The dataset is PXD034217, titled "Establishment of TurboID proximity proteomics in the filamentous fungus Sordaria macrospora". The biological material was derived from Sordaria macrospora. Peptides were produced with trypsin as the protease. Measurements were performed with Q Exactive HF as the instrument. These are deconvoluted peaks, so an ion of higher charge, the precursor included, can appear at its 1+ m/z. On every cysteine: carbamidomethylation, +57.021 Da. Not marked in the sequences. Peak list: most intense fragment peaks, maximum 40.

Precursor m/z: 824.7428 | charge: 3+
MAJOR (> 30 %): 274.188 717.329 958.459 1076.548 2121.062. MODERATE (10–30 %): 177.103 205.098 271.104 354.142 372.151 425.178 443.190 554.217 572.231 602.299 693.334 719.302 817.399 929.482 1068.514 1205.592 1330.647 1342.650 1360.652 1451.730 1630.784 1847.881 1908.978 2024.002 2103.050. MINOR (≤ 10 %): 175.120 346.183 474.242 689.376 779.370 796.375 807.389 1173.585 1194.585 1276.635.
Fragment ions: 175.12 y(1) | 274.19 y(2) | 958.46 y(8) | 1173.59 y(10) | 1908.98 y(17) | 2024.00 y(18) | 2121.06 y(19) | 205.10 b(2) | 2103.05 y(19)-H2O | 177.10 a(2)
Interpretation: GFFPDS(fo)GTLVHLSKPQTNEDVR [long shot]; or GFFPDSGT(fo)LVHLSKPQTNEDVR [long shot]; or GFFPDSGTLVHLS(fo)KPQTNEDVR [long shot]
The site of the modification is ambiguous.
Measured neutral mass: 2471.207 Da